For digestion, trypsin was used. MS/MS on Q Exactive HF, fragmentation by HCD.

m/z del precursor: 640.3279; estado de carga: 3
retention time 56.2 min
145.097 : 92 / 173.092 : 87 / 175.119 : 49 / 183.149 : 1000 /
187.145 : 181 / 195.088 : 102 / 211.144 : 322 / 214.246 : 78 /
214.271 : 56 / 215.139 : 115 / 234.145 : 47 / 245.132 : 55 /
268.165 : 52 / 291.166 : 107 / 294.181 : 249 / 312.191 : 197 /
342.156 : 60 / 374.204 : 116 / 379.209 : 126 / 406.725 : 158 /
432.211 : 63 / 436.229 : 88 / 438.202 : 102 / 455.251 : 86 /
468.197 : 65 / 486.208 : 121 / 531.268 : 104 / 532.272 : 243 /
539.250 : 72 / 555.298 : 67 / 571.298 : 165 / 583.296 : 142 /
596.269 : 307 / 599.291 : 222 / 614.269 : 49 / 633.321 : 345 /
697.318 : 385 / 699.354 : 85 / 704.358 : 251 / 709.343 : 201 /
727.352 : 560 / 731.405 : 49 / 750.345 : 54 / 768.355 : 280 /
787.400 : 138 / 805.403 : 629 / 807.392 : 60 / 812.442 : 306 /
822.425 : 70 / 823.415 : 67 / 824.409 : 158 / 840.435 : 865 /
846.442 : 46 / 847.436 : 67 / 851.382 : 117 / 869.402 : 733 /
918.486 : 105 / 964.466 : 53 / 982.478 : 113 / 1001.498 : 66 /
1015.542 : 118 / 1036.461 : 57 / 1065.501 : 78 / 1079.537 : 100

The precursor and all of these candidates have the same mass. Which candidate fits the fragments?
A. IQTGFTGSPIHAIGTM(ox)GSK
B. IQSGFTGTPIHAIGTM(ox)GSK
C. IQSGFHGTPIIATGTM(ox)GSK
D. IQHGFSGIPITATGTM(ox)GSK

D.

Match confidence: firm
What each peak is: 183.149 is int IP-CO; 840.435 is b8; 869.402 is y9; 805.403 is y9-CH4SO; 727.352 is b7; 697.318 is y7; 633.321 is y7-CH4SO; 211.144 is int IP; 596.269 is y6; 812.442 is a8; 768.355 is y8; 704.358 is y8-CH4SO; 294.181 is int PIT-H2O; 532.272 is y6-CH4SO; 709.343 is b7-H2O; 312.191 is int PIT; 187.145 is int IT-CO; 583.296 is b5; 379.209 is b3; 1015.542 is y11-CH4SO; 374.204 is y4-CH4SO; 215.139 is int IT; 982.478 is y10; 291.166 is y3; 918.486 is y10-CH4SO; 531.268 is y11-H2O++; 438.202 is y4; 195.088 is int HG; 1079.537 is y11; 145.097 is int TA-CO; 436.229 is b4; 173.092 is int TA; 699.354 is a7; 539.250 is y5; 822.425 is b8-H2O; 823.415 is b8-NH3; 342.156 is int HGF; 750.345 is y8-H2O; 268.165 is int GIP; 234.145 is y2